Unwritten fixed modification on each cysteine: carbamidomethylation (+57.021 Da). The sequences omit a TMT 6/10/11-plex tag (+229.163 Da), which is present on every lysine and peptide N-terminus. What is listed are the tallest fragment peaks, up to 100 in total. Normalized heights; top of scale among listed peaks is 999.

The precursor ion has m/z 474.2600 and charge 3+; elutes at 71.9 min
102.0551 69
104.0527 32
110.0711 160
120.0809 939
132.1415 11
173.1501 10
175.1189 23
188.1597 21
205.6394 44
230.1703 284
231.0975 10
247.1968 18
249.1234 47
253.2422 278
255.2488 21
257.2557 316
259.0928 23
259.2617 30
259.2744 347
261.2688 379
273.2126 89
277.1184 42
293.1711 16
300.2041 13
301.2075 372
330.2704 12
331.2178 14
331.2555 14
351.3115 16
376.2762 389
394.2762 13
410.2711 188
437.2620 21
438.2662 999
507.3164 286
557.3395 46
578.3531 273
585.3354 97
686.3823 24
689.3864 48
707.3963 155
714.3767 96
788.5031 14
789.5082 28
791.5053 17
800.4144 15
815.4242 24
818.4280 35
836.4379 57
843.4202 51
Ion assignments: 376.2762 = y(1) +K | 507.3164 = y(2) +M | 578.3531 = y(3) +A | 707.3963 = y(4) +E | 836.4379 = y(5) +E | 301.2075 = b(1) +A | 438.2662 = b(2) +H | 585.3354 = b(3) +F | 293.1711 = b(3)++ | 714.3767 = b(4) +E | 843.4202 = b(5) +E | 689.3864 = y(4)-H2O | 818.4280 = y(5)-H2O | 273.2126 = a(1) | 410.2711 = a(2) | 557.3395 = a(3) | 686.3823 = a(4) | 815.4242 = a(5) | 231.0975 = internal EE-CO | 249.1234 = internal FE-CO | 259.0928 = internal EE | 277.1184 = internal FE | 102.0551 = imm E | 104.0527 = imm M | 110.0711 = imm H | 120.0809 = imm F | 230.1703 = cleaved tag
Candidate: AHFEEAMK (0.99)
PTMs: only the fixed ones | Theoretical neutral mass: 1419.7586 Da | Precursor mass error: -0.3 ppm | Matched intensity: 74% | Bonds covered: 7 of 7 | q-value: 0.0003 | Species: Mytilus galloprovincialis

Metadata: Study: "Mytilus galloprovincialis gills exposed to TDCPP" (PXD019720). The analysed material came from Mytilus galloprovincialis. Sample details: run type: fraction series; material: gills; mixed conditions: control, solvent control (acetone) and TDCPP 10 µg/L at 7 and 28 days; extract: high pH reversed-phase peptide fraction; fraction: fraction 4. For digestion, trypsin was used. The experiment used LTQ Orbitrap Elite as its mass spectrometer.